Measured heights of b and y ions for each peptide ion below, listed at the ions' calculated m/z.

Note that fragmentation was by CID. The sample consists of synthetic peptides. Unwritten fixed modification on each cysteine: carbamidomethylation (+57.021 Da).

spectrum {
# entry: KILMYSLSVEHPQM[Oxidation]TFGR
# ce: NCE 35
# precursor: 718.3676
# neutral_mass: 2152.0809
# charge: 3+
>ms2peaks
242.186(3) <b2>
314.150(1) <y5++>
355.270(3) <b3>
379.209(1) <y3>
425.249(4) <b7++>
426.705(4) <y7++>
468.765(3) <b8++>
480.257(3) <y4>
486.311(9) <b4>
495.235(5) <y8++>
518.299(1) <b9++>
559.756(1) <y9++>
609.290(4) <y10++>
627.292(4) <y5>
649.374(6) <b5>
651.350(17) <b11++>
652.806(10) <y11++>
699.876(5) <b12++>
709.348(65) <y12++>
736.406(4) <b6>
752.864(23) <y13++>
755.350(4) <y6>
834.396(36) <y14++>
837.423(3) <b14++>
849.490(5) <b7>
852.403(21) <y7>
887.947(3) <b15++>
899.916(38) <y15++>
936.522(3) <b8>
956.458(100) <y16++>
961.481(3) <b16++>
989.462(6) <y8>
989.992(5) <b17++>
1013.000(52) <y17++>
1035.591(3) <b9>
1118.505(4) <y9>
1164.633(5) <b10>
1301.692(4) <b11>
1304.605(1) <y11>
}

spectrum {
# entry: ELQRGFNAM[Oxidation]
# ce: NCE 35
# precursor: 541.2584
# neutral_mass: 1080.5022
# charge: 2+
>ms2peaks
166.053(42) <y1>
237.090(70) <y2>
243.134(9) <b2>
292.661(4) <b5++>
351.133(100) <y3>
356.166(5) <y6++>
371.193(7) <b3>
420.195(19) <y7++>
423.217(5) <b7++>
458.735(23) <b8++>
476.737(25) <y8++>
498.202(39) <y4>
527.294(47) <b4>
555.223(26) <y5>
584.315(11) <b5>
711.324(51) <y6>
731.383(72) <b6>
839.383(39) <y7>
845.426(63) <b7>
916.464(77) <b8>
}

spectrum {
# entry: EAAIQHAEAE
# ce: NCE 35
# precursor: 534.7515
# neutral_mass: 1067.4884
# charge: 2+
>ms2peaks
201.087(8) <b2>
219.098(51) <y2>
272.124(5) <b3>
278.622(1) <y5++>
325.666(7) <b6++>
348.140(4) <y3>
361.185(2) <b7++>
385.208(6) <b4>
399.193(15) <y7++>
419.177(6) <y4>
425.706(15) <b8++>
434.712(20) <y8++>
461.225(100) <b9++>
470.230(42) <y9++>
513.267(24) <b5>
556.236(23) <y5>
650.326(12) <b6>
684.295(42) <y6>
721.363(10) <b7>
797.379(15) <y7>
850.405(67) <b8>
868.416(19) <y8>
921.442(33) <b9>
}

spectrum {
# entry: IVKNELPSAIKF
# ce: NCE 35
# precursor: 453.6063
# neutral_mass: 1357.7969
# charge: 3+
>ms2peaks
166.086(3) <y1>
213.160(10) <b2>
228.152(2) <b4++>
292.674(3) <b5++>
294.181(2) <y2>
331.697(100) <y6++>
341.255(11) <b3>
349.216(60) <b6++>
388.239(31) <y7++>
397.742(7) <b7++>
407.265(7) <y3>
441.258(6) <b8++>
476.777(2) <b9++>
478.302(4) <y4>
509.782(5) <y9++>
533.319(4) <b10++>
565.334(21) <y5>
573.830(43) <y10++>
584.340(13) <b5>
597.366(7) <b11++>
623.364(22) <y11++>
662.387(52) <y6>
697.424(38) <b6>
775.471(5) <y7>
}

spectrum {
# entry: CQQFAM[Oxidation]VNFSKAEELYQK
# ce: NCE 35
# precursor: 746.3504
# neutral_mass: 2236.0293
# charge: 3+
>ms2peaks
275.171(2) <y2>
289.096(14) <b2>
417.155(11) <b3>
438.235(5) <y3>
504.772(2) <y8++>
548.288(6) <y9++>
551.319(10) <y4>
564.224(5) <b4>
621.822(5) <y10++>
635.261(4) <b5>
678.843(15) <y11++>
680.361(16) <y5>
714.824(3) <b12++>
728.378(18) <y12++>
779.345(2) <b13++>
782.296(2) <b6>
801.895(18) <y13++>
809.404(6) <y6>
837.414(68) <y14++>
843.866(3) <b14++>
880.441(23) <y7>
881.364(10) <b7>
900.408(3) <b15++>
910.948(77) <y15++>
974.977(100) <y16++>
995.407(2) <b8>
1008.536(4) <y8>
1039.007(2) <y17++>
1045.969(5) <b17++>
1095.568(4) <y9>
1142.476(1) <b9>
1229.508(1) <b10>
1242.636(1) <y10>
}

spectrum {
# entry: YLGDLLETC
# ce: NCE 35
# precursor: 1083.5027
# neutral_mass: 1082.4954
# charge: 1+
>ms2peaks
409.139(11) <y3>
449.203(8) <b4>
522.223(19) <y4>
562.287(17) <b5>
635.307(8) <y5>
675.371(47) <b6>
804.414(100) <b7>
807.355(8) <y7>
905.461(57) <b8>
}

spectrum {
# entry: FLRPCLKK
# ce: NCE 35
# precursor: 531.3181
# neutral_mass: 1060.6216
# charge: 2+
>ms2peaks
257.660(3) <b4++>
261.160(2) <b2>
275.208(4) <y2>
337.676(1) <b5++>
388.292(2) <y3>
394.218(2) <b6++>
401.242(2) <y6++>
417.261(19) <b3>
458.265(11) <b7++>
514.314(3) <b4>
645.375(12) <y5>
674.344(10) <b5>
787.428(58) <b6>
801.476(4) <y6>
914.560(1) <y7>
915.523(100) <b7>
}

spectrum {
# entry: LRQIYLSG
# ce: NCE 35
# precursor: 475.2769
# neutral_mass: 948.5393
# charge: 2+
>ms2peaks
163.071(24) <y2>
270.192(2) <b2>
276.155(11) <y3>
337.703(1) <b5++>
394.245(17) <b6++>
437.761(100) <b7++>
439.219(15) <y4>
511.335(23) <b4>
674.398(24) <b5>
680.361(2) <y6>
787.482(73) <b6>
}

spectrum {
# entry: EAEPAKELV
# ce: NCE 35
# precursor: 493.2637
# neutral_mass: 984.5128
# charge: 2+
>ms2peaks
201.087(7) <b2>
231.170(8) <y2>
313.661(4) <b6++>
328.703(91) <y6++>
330.130(24) <b3>
360.213(11) <y3>
378.182(4) <b7++>
393.224(38) <y7++>
427.182(14) <b4>
428.742(4) <y8++>
434.724(30) <b8++>
559.345(6) <y5>
626.314(3) <b6>
656.398(100) <y6>
755.357(7) <b7>
785.440(8) <y7>
868.441(30) <b8>
}

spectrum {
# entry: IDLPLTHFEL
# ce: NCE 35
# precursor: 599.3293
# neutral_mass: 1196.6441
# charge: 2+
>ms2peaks
229.118(14) <b2>
342.202(19) <b3>
408.213(2) <y3>
428.732(10) <y7++>
439.255(3) <b4>
469.261(1) <b8++>
485.274(49) <y8++>
533.782(66) <b9++>
542.787(2) <y9++>
545.272(8) <y4>
552.339(5) <b5>
646.320(11) <y5>
653.387(2) <b6>
759.404(6) <y6>
790.446(4) <b7>
856.456(100) <y7>
937.514(5) <b8>
969.540(23) <y8>
1066.557(19) <b9>
1084.567(6) <y9>
}

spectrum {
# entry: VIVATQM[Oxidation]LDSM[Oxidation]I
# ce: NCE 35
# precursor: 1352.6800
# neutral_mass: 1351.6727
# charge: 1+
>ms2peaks
594.280(3) <y5>
612.372(10) <b6>
741.316(35) <y6>
759.407(23) <b7>
869.374(10) <y7>
872.491(34) <b8>
970.422(21) <y8>
987.518(50) <b9>
1041.459(31) <y9>
1074.550(43) <b10>
1140.527(29) <y10>
1221.585(100) <b11>
}

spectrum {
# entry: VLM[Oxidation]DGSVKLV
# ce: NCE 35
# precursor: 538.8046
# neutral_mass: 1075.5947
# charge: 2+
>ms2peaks
213.160(11) <b2>
231.170(29) <y2>
359.265(27) <y3>
360.195(13) <b3>
423.723(17) <b8++>
432.728(31) <y8++>
458.334(7) <y4>
475.222(10) <b4>
480.265(100) <b9++>
489.270(15) <y9++>
532.244(2) <b5>
545.366(1) <y5>
602.387(14) <y6>
619.276(7) <b6>
717.414(28) <y7>
718.344(46) <b7>
846.439(66) <b8>
864.450(52) <y8>
959.523(37) <b9>
977.534(3) <y9>
}